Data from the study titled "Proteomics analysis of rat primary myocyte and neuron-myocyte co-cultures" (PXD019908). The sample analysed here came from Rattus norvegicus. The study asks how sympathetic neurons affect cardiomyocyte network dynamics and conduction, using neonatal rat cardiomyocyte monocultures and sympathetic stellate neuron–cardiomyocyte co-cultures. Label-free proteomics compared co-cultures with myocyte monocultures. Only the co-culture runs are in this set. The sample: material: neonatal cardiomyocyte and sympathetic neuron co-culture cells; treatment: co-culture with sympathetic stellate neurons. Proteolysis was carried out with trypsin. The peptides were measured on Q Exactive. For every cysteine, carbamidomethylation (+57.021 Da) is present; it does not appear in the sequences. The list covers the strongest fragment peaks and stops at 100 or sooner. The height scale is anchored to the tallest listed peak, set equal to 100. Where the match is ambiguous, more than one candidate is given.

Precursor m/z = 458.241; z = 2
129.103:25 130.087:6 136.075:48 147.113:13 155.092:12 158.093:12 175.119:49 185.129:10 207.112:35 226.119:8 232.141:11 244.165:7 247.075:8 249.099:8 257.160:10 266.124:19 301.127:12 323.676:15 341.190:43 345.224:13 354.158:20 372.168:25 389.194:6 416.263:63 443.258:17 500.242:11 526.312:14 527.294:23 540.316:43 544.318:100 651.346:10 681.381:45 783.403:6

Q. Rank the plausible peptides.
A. AYHQALGR
Reliability: near certain, 99%
Not ruled out: n/a

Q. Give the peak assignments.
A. 136.075 -> Y immonium | 158.093 -> y1-NH3 | 175.119 -> y1 | 185.129 -> internal AL | 207.112 -> a2 | 232.141 -> y2 | 266.124 -> internal HQ | 341.190 -> y6^2 | 345.224 -> y3 | 354.158 -> b3-H2O | 372.168 -> b3 | 416.263 -> y4 | 527.294 -> y5-NH3 | 544.318 -> y5 | 681.381 -> y6